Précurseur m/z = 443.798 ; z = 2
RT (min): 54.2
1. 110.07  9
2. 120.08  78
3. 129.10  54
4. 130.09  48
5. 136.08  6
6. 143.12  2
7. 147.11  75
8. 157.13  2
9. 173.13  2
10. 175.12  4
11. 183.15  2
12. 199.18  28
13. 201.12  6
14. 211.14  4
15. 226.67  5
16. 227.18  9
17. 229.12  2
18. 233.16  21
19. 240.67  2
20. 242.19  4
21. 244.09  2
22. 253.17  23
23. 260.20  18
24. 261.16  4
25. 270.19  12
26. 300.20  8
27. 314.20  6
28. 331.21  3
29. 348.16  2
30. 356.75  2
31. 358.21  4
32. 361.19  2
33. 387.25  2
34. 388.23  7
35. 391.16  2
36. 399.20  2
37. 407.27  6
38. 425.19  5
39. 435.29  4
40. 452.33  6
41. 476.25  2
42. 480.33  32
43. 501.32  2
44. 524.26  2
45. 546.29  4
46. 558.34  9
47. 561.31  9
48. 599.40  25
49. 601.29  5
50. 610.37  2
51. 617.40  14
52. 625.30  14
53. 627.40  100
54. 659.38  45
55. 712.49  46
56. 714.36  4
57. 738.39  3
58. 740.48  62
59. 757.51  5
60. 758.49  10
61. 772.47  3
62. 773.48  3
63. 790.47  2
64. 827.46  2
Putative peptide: KLTQRIK, probability 0.20; KLTQRLK, probability 0.20
Neutral mass: 885.581 Da
Explained peaks (best match):
- 129.10: y1-H2O
- 130.09: y1-NH3
- 147.11: y1
- 242.19: b2
- 260.20: y2
- 314.20: b5++
- 435.29: p-NH3++
- 599.40: a5
- 610.37: b5-NH3
- 627.40: b5
- 712.49: a6
- 740.48: b6
- 758.49: y6
Probable second peptide in the scan: LITGLGVGR (2+, m/z 443.28): y1 175.12, b2 227.18, y4 388.23, y5 501.32, y6 558.34, y7 659.38, y8 772.47

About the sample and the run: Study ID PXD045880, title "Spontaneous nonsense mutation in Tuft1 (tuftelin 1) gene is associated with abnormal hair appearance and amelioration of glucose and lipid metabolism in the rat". Sample organism: Rattus norvegicus. The proteins underwent trypsin digestion. The peptide ions were fragmented by HCD; the mass spectrometer was Orbitrap Exploris 480.